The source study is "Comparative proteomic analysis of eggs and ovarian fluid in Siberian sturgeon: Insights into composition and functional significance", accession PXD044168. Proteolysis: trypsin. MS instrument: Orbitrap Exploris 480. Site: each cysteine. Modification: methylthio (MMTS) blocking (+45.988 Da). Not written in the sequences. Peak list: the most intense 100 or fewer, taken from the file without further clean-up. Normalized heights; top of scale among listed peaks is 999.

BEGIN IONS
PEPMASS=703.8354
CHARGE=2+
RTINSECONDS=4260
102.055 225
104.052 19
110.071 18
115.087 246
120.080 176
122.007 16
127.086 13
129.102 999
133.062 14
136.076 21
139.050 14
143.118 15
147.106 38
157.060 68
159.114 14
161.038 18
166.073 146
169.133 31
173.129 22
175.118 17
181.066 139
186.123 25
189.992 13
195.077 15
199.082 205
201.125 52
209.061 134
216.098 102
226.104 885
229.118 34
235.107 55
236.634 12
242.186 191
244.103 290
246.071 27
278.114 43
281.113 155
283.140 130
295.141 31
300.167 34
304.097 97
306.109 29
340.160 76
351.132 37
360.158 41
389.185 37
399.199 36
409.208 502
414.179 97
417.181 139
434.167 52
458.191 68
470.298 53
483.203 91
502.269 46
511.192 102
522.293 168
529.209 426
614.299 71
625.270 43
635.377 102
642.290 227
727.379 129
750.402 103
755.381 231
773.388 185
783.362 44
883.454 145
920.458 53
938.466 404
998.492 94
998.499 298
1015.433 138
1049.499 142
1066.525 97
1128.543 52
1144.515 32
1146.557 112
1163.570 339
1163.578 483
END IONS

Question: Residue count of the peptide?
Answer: The peptide has 12 residues.

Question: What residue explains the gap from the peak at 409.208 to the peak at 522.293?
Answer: The difference is 113.085, which corresponds to leucine or isoleucine (L/I), residue mass 113.084.

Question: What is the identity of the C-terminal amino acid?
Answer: Phenylalanine (F).

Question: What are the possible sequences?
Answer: ENPQGMDILKDF (very high)

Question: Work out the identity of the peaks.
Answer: 281.11 [y2], 409.21 [y3], 522.29 [y4], 635.38 [y5], 750.40 [y6], 938.47 [y8], 1066.53 [y9], 1163.58 [y10], 920.46 [y8-H2O], 1049.50 [y9-NH3], 1146.56 [y10-NH3], 102.06 [a1], 216.10 [a2], 283.14 [int. PQG], 304.10 [int. GMD], 340.16 [int. NPQ], 360.16 [int. MDI], 414.18 [int. PQGM], 417.18 [int. GMDI], 470.30 [int. DILK], 529.21 [int. PQGMD], 642.29 [int. PQGMDI], 104.05 [M immonium], 120.08 [F immonium]

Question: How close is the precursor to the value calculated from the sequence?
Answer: By calculation the m/z is 703.8347, which means an error of +1.1 ppm.

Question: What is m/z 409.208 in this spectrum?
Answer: The signal at m/z 409.208 corresponds to y3, namely the last 3 residues (KDF), charge 1+.

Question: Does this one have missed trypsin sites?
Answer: The peptide has 1, after K10.